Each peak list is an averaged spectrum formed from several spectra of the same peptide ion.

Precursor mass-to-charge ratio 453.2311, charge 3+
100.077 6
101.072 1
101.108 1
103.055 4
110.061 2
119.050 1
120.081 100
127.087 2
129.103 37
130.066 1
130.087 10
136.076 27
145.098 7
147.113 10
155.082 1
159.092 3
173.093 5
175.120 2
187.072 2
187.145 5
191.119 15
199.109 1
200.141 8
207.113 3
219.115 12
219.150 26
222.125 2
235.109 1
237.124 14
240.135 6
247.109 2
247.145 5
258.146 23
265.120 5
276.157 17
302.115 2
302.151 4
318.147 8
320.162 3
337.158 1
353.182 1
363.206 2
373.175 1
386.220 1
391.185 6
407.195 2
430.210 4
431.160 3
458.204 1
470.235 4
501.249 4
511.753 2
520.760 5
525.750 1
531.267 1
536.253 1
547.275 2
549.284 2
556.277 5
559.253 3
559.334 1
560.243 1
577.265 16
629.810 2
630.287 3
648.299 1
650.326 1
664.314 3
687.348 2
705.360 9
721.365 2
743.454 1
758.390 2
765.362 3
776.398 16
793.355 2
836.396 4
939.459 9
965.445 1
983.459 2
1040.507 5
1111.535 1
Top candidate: VFATYAKWDEK
Assignment confidence: very strong, 99%
Theoretical neutral mass: 1356.6714 Da
Matched intensity: 86%
From protein: Maltoporin (lamB, P02943)
Taxon: Escherichia coli
Assigned peaks:
immonium K	101.108
immonium F	120.081
y1-H2O	129.103
y2-NH3++	130.066
y1-NH3	130.087
immonium Y	136.076
internal-AT-CO	145.098
y1	147.113
internal-AT-H2O	155.082
immonium W	159.092
internal-AT	173.093
internal-FA-CO	191.119
internal-AK	200.141
internal-YA-CO	207.113
internal-FA	219.115
a2	219.150
internal-YA	235.109
internal-TY-CO	237.124
internal-TY-H2O	247.109
b2	247.145
y2-H2O	258.146
internal-TY	265.120
y2	276.157
internal-WD	302.115
internal-FAT-H2O	302.151
internal-FAT	320.162
y5++	353.182
internal-YAK	363.206
y3-H2O	373.175
internal-AKW	386.220
y3	391.185
internal-ATYA	407.195
internal-KWD	430.210
internal-WDE	431.160
y7++	470.235
internal-AKWD	501.249
y8-H2O++	511.753
y8++	520.760
y9-H2O++	547.275
internal-YAKW	549.284
y9++	556.277
y4-H2O	559.253
y4-NH3	560.243
y4	577.265
y10++	629.810
y5-H2O	687.348
y5	705.360
y6-H2O	758.390
y6	776.398
y7	939.459
y8	1040.507
y9	1111.535

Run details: Species: Escherichia coli. Fragmentation technique: HCD.